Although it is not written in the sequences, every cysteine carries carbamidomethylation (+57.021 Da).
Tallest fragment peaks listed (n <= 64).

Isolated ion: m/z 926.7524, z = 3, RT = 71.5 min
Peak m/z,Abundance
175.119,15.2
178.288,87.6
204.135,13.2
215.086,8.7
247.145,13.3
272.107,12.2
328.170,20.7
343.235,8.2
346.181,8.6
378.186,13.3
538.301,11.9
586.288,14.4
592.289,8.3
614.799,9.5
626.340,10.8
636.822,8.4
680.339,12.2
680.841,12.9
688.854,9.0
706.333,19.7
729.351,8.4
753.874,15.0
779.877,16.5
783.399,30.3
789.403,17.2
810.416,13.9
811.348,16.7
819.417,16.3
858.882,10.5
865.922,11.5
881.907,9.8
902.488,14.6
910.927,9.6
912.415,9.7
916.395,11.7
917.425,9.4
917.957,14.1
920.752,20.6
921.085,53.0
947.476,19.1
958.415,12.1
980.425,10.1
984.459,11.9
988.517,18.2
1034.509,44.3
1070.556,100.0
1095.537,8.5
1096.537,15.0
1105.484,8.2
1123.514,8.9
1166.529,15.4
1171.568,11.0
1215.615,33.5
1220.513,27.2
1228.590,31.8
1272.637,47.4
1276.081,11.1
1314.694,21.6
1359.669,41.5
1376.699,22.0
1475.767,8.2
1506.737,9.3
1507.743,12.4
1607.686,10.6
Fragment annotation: 175.12 -> y1 +R | 592.29 -> y5 | 706.33 -> y6 +N | 819.42 -> y7 +I | 947.48 -> y8 +Q | 1034.51 -> y9 +S | 1171.57 -> y10 +H | 586.29 -> y10++ | 1228.59 -> y11 +G | 614.80 -> y11++ | 729.35 -> y13++ +TQ | 779.88 -> y14++ +T | 910.93 -> y16++ +FD | 984.46 -> y17++ +F | 811.35 -> b7 | 958.42 -> b8 +F | 1105.48 -> b9 +F | 1220.51 -> b10 +D | 1607.69 -> b14 | 916.40 -> b16++ +HS | 980.43 -> b17++ +Q | 920.75 -> parent-H2O+++ | 921.09 -> parent-NH3+++
Potential peptides:
  M(ox)VAFS(-h2o)NYFFDTTQGHSQINGCTVR | weak, 45%
Measured neutral mass: 2777.235 Da

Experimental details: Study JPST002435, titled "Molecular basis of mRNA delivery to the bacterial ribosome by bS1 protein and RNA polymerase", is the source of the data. Derived from Escherichia coli. The sample: fraction: peptide SEC fraction 9. Cleavage enzyme: trypsin. The instrument in this experiment was Orbitrap Fusion Lumos; ions were fragmented by HCD.